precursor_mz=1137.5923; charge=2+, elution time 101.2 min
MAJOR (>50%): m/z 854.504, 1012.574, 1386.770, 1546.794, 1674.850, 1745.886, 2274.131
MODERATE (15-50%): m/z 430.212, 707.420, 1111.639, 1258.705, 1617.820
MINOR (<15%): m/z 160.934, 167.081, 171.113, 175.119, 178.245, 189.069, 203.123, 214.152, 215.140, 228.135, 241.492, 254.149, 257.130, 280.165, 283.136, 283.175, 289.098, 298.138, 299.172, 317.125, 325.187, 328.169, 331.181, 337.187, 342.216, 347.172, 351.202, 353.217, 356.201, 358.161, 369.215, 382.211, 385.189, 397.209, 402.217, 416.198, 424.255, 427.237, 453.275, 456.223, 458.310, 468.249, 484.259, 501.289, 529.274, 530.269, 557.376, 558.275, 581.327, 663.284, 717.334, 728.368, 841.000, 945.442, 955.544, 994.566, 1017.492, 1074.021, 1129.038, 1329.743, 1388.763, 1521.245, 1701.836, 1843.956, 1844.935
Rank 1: AGLGMVAGAC[Carbamidomethyl]GAFVGTPAEVALVR [secure, 99%]
Chemical formula: C99H164N28O29S2 | Error: +1.8 ppm | Explained intensity: 70% | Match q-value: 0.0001 | Protein: Mitochondrial 2-oxoglutarate/malate carrier protein (g.40966, A0A1B6FLT0) | Protein positions: 112-135 | Order not shown by the fragments: A1-G4, P17-E19, A21-V23
Annotated peaks: 1674.85 is y17, 1745.89 is y18, 1012.57 is y10, 1546.79 is y15, 854.50 is y8, 1386.77 is y14, 1111.64 is y11, 1258.71 is y12, 1617.82 is y16, 430.21 is b5, 955.54 is y9, 175.12 is y1, 1329.74 is y13, 557.38 is y5, 402.22 is a5, 1844.94 is y19, 299.17 is b4, 529.27 is b6, 458.31 is y4, 298.14 is internal-PAE, 581.33 is internal-PAEVAL, 994.57 is y10-18, 728.37 is b9, 228.14 is internal-GLG, 189.07 is internal-GM, 171.11 is internal-GL, 945.44 is b11, 214.15 is a3

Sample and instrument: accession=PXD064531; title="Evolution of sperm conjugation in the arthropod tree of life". Sample details: organism: Cuerna striata; material: spermatostyles (pooled from several males); extract: SDS-PAGE gel slice, in-gel tryptic digest; fraction: gel slice 3. Digestion: trypsin. Spectra from Orbitrap Fusion Lumos.